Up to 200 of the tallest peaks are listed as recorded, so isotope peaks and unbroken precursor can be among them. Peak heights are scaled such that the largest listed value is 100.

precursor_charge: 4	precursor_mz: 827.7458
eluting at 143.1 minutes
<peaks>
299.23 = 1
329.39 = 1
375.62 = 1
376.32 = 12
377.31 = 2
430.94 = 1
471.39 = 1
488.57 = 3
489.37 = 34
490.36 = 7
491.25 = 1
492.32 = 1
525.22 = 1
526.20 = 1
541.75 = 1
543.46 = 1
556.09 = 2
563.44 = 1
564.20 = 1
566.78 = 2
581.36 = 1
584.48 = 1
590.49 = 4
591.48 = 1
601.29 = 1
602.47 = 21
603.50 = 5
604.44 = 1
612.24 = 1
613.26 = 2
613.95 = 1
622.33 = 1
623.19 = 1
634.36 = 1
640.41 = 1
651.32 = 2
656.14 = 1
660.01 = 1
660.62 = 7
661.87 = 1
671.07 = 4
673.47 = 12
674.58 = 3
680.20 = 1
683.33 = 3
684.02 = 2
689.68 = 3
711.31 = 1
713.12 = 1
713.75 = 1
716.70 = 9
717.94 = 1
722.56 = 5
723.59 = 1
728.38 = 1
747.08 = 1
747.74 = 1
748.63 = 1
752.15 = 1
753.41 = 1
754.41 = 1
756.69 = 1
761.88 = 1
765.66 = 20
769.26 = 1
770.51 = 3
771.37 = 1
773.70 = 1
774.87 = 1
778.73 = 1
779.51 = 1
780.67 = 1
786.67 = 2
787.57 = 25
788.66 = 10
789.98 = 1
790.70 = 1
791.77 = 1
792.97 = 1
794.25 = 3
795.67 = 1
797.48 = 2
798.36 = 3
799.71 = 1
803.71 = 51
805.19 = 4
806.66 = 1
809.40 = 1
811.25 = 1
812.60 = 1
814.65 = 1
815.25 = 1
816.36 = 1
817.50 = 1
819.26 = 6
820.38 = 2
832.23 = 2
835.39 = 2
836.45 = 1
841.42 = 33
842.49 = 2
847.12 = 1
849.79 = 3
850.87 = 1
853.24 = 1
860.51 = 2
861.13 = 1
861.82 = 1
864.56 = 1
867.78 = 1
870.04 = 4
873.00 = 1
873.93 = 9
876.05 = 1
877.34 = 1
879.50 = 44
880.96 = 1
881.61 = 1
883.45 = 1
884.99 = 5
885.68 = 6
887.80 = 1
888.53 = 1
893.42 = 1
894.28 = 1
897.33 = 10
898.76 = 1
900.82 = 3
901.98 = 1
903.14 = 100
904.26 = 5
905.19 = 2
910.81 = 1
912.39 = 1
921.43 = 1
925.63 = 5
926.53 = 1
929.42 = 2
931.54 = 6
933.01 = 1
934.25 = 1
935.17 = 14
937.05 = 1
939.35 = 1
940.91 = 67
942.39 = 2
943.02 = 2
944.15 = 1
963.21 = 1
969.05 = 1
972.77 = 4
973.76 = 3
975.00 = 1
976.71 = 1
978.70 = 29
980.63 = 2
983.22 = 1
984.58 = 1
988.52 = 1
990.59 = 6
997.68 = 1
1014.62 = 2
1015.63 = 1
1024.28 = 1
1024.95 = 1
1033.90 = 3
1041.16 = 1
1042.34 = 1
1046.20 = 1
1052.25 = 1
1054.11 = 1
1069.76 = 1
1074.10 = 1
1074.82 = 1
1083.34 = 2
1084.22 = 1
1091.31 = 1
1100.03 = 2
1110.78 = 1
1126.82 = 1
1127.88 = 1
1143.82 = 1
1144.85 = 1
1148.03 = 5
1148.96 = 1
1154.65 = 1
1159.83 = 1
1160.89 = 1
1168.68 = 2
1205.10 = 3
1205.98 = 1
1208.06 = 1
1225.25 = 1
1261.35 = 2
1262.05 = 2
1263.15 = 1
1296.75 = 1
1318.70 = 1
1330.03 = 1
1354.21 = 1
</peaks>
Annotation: y1 +K(+229.16) 376.32, y2 +L 489.37, y3 +I 602.47, y4 +A 673.47, y5 +N 787.57, y7 +NI 1014.62, b6 860.51, b10(2+) 671.07, b12(2+) +K(+229.16)A 884.99, b17(3+) 765.66, b18(3+) +N 803.71, b19(2+) +I 1261.35, b19(3+) 841.42, b20(3+) +N 879.50, b21(3+) +A 903.14, b22(3+) +I 940.91, b23(3+) +L 978.70, y1 isotope 377.31, y2 isotope 490.36, y3 isotope 603.50, y4 isotope 674.58, y5 isotope 788.66, y7 isotope 1015.63
Plausible peptides:
- (+229.16)-VYAALILHDDK(+229.16)APISVENINAILK(+229.16) [99%]
Mass error: +0.5 ppm
Explained intensity: 64%
Backbone bonds with an ion: 10 of 23
From protein: 60S acidic ribosomal protein P1 (PAPYR_11748, A0ABQ8U5K9)
Neutral mass: 3306.954 Da
Order taken from the database: V1-I6, L7-D10, K11-A12, P13-E17

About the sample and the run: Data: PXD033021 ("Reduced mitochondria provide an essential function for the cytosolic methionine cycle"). This one is from Paratrimastix pyriformis. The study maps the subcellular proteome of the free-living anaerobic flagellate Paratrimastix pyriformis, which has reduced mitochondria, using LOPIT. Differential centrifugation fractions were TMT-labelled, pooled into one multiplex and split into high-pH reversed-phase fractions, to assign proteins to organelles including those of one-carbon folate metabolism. The sample: material: cells; tmt channels: differential centrifugation subcellular fractions (LOPIT). Peptides were generated by digestion with trypsin. Instrument and fragmentation method: Orbitrap Fusion, CID. Expect fragment mass errors of up to 0.5 m/z.